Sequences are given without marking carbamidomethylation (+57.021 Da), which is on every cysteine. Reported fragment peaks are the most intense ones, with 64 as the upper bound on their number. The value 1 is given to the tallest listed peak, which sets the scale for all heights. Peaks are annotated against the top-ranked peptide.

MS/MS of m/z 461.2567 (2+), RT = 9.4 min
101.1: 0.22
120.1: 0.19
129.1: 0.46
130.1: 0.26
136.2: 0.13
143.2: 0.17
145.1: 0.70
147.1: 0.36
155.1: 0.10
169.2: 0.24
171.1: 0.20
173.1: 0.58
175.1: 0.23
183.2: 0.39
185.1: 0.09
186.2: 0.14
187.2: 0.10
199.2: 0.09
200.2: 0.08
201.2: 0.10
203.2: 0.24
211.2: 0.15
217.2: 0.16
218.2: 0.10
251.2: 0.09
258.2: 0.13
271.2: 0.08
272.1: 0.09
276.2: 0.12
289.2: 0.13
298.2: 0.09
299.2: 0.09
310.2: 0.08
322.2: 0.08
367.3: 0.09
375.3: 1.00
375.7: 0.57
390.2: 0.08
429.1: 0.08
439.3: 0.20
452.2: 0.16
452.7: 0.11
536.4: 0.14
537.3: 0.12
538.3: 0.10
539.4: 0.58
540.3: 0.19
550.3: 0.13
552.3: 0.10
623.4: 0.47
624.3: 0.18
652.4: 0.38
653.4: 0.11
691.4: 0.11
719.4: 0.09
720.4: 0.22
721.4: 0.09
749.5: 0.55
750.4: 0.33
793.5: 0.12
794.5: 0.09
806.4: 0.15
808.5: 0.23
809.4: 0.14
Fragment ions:
129.1  y1-H2O
136.2  immonium Y
145.1  a2
147.1  y1
155.1  b2-H2O
173.1  b2
201.2  y2-NH3
218.2  y2
271.2  y3-H2O
289.2  y3
375.3  y7++
539.4  y5
540.3  y5 M+1
652.4  y6
653.4  y6 M+1
749.5  y7
750.4  y7 M+1
Call: TAPLSYAAK (99%)
Modifications: none; Chemical formula: C42H68N10O13; Calculated monoisotopic mass: 920.4967 Da; Intensity explained: 44%; Bonds covered: 6 of 8; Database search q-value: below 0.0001; Measured neutral mass: 920.499 Da

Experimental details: The biological material was derived from Nitrosopumilus maritimus SCM1. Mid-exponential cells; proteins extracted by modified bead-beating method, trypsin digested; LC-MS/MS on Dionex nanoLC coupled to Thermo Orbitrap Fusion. Sample conditions: strain: SCM1; material: whole cells; medium: trace metal clean medium with 1 mM ammonia. Digestion was done with trypsin. These spectra were measured on Orbitrap Fusion. The fragment scans are low resolution (about ±0.5 m/z).